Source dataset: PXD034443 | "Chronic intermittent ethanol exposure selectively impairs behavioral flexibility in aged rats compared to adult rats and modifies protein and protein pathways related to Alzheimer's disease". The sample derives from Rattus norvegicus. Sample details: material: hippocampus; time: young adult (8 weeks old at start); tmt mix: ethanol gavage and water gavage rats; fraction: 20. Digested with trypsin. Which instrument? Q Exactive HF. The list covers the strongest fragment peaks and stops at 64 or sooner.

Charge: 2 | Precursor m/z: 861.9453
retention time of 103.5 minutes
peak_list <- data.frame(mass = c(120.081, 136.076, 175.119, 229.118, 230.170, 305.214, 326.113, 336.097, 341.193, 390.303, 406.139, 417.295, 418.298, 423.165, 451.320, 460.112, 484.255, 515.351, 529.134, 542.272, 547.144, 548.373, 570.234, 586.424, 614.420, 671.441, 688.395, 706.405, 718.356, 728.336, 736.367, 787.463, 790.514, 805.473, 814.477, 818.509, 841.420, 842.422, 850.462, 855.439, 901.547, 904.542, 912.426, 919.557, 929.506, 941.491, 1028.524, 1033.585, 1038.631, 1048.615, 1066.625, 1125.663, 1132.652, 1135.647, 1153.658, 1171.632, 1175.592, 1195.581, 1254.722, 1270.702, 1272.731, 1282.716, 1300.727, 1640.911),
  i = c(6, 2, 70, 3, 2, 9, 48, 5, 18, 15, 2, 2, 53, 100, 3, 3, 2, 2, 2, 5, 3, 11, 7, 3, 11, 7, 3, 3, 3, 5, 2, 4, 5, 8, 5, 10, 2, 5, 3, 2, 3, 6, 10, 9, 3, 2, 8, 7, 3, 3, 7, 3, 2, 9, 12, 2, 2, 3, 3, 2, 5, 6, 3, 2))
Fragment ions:
175.119  y1 +R
326.113  y2 +C(triox)
423.165  y3 +P
570.234  y4 +F
418.298  b1 +(tmtpro)-L
515.351  b2 +P
614.420  b3 +V
671.441  b4 +G
818.509  b5 +F
919.557  b6 +T
1066.625  b7 +F
1153.658  b8 +S
1300.727  b9 +F
406.139  y3-NH3
901.547  b6-H2O
1048.615  b7-H2O
1135.647  b8-H2O
1282.716  b9-H2O
390.303  a1
586.424  a3
790.514  a5
1038.631  a7
1125.663  a8
1272.731  a9
120.081  Imm-F
305.214  whole tag
Possible identities:
1. (tmtpro)-LPVGFTFSFPC(triox)R - fairly high, 90%
Chemical formula: C74[13C]7H120N16[15N]2O21S
Calculated monoisotopic mass: 1721.8772 Da
Explained intensity: 72%
Backbone bonds with an ion: 11 of 11
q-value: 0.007
Protein: Hexokinase-1 (Hk1, P05708)
Species: Rattus norvegicus
Neutral mass: 1721.876 Da